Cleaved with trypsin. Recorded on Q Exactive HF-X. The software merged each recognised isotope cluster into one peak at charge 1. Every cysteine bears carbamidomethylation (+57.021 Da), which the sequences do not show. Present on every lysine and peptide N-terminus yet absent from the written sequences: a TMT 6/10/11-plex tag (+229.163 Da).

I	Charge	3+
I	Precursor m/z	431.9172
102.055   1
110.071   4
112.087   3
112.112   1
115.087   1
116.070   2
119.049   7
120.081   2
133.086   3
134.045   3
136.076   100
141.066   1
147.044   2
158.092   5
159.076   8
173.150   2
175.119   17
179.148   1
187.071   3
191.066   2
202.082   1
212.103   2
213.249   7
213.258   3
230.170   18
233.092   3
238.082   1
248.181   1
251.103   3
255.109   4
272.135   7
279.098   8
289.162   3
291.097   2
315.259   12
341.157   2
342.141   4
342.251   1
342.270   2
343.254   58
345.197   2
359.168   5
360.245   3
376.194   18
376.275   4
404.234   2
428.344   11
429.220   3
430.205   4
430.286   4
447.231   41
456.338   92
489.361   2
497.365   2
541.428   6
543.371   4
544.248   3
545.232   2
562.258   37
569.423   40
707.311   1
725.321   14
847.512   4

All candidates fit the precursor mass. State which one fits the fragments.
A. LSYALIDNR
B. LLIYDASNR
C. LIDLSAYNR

Result: B, LLIYDASNR. Matched ions (b and y): 4 for A, 10 for B and 4 for C.

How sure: 0.99
What each peak is: 112.087 imm(R-NH3) | 136.076 imm(Y) | 141.066 internal-AS-H2O | 158.092 y1-NH3 | 159.076 internal-AS | 175.119 y1 | 187.071 internal-DA | 202.082 internal-SN | 230.170 cleaved tag | 251.103 internal-YD-CO | 272.135 y2-NH3 | 279.098 internal-YD | 289.162 y2 | 315.259 a1 | 343.254 b1 | 359.168 y3-NH3 | 376.194 y3 | 428.344 a2 | 429.220 y4-H2O | 430.205 y4-NH3 | 447.231 y4 | 456.338 b2 | 541.428 a3 | 544.248 y5-H2O | 545.232 y5-NH3 | 562.258 y5 | 569.423 b3 | 707.311 y6-H2O | 725.321 y6 | 847.512 b5